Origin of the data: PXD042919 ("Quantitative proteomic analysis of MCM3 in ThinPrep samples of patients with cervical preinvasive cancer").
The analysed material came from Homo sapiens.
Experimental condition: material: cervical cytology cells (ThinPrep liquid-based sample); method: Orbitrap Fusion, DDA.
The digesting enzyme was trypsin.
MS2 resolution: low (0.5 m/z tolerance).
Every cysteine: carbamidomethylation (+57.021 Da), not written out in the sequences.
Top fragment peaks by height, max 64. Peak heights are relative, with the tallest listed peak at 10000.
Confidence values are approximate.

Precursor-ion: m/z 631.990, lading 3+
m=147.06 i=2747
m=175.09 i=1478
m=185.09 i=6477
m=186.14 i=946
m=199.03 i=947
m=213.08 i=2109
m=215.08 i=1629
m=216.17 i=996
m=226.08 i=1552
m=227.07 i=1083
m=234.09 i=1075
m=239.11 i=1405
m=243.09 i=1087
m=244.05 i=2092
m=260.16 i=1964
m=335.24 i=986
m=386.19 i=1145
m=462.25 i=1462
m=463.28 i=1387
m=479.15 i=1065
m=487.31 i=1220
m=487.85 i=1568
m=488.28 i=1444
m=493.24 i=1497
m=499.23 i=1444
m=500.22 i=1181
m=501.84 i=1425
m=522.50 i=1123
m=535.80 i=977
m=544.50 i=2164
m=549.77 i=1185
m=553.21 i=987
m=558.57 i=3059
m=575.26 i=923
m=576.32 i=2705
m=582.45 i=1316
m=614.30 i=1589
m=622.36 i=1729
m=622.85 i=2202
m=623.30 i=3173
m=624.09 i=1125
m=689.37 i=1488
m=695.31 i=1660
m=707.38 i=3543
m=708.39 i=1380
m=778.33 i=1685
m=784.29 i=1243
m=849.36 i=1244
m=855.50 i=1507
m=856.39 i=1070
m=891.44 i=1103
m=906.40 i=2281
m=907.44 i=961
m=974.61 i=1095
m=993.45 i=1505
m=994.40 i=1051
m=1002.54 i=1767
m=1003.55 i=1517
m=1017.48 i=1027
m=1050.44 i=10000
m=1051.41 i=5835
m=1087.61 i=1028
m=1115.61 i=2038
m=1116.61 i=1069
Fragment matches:
147.06,y1
234.09,y2
335.24,y3
463.28,y4
576.32,y5
707.38,y6
778.33,y7
993.45,y9
243.09,b2
614.30,b5
558.57,b10++
689.37,y6-H2O
695.31,b6-H2O
499.23,b9-H2O++
549.77,b10-H2O++
215.08,a2
708.39,y6 isotope
994.40,y9 isotope
Top candidate: ELNKEVSTNTAMIQTSK 98%
Molecular formula: C78H136N22O30S | Calculated mass: 1892.9513 Da | Explained intensity: 27% | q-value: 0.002 | Protein match: Keratin, type I cytoskeletal 13 (KRT13, P13646) | Residues: 302-318 | Observed mass: 1892.948 Da | Specificity: one end was not made by the enzyme | Residues whose order the peaks leave open: E1-L2, N3-E5, V6-T8, N9-T10